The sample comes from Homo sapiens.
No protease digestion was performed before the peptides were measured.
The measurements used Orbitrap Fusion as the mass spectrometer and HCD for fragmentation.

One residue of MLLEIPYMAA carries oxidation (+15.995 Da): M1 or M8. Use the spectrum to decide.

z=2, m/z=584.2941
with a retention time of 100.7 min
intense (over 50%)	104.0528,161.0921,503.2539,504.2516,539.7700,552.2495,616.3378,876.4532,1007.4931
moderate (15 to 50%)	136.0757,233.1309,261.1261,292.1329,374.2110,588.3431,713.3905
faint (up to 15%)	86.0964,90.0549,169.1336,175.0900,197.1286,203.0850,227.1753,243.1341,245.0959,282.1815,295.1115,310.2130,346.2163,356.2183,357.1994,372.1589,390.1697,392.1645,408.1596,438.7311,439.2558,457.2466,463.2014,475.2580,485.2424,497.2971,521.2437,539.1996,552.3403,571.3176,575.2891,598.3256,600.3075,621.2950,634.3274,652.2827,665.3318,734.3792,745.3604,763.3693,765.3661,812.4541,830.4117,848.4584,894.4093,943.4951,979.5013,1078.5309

Site assignment: M1 (M(+15.99)LLEIPYMAA). Supporting ion data: b4 at 503.2539, b5 at 616.3378 and b7 at 876.4532. Fit: M1, not M8.

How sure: 99%
Identified fragments:
86.10,immonium L/I
90.05,y1
104.05,immonium M
136.08,immonium Y
161.09,y2
175.09,internal MA-CO
197.13,b2-CH4SO
203.09,internal MA
227.18,internal LL
233.13,a2
243.13,internal LE
261.13,b2
292.13,y3
295.11,internal YM
310.21,b3-CH4SO
346.22,a3
356.22,internal LLE
374.21,b3
392.16,internal PYM
439.26,b4-CH4SO
463.20,internal PYMA
475.26,a4
485.24,b4-H2O
503.25,b4
552.25,y5
552.34,b5-CH4SO
575.29,prec-H2O++
588.34,a5
598.33,b5-H2O
616.34,b5
665.33,y6
713.39,b6
812.45,b7-CH4SO
848.46,a7
876.45,b7
943.50,b8-CH4SO
979.50,a8
1007.49,b8
1078.53,b9